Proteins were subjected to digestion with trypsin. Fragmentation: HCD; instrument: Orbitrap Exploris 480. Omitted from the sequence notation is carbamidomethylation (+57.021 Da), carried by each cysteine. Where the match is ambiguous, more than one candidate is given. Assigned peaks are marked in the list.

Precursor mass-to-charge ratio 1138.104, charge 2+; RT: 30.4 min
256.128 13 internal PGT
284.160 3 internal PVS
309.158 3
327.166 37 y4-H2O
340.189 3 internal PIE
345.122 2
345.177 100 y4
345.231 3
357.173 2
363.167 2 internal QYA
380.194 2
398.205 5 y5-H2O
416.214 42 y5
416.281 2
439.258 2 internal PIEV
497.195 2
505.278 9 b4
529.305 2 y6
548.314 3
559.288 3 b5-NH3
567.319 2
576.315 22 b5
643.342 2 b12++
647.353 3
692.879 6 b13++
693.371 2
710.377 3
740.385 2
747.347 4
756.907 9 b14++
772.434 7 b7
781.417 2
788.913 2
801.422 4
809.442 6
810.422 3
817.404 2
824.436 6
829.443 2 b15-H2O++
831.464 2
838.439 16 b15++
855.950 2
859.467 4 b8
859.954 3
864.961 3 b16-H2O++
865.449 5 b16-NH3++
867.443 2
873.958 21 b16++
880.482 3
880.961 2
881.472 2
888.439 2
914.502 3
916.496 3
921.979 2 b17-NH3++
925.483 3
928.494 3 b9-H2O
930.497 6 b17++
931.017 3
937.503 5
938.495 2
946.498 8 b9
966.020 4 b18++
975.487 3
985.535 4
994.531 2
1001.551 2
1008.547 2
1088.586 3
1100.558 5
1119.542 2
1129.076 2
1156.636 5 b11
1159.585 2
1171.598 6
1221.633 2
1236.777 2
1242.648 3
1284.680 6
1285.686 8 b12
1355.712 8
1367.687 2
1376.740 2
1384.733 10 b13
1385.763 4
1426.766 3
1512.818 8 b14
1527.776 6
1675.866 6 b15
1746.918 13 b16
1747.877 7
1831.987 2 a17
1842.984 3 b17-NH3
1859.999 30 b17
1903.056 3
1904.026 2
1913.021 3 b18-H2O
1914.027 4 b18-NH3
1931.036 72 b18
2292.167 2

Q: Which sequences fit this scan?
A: {"KYNVAPVSSPIEVQYAIAPGTA": 0.99}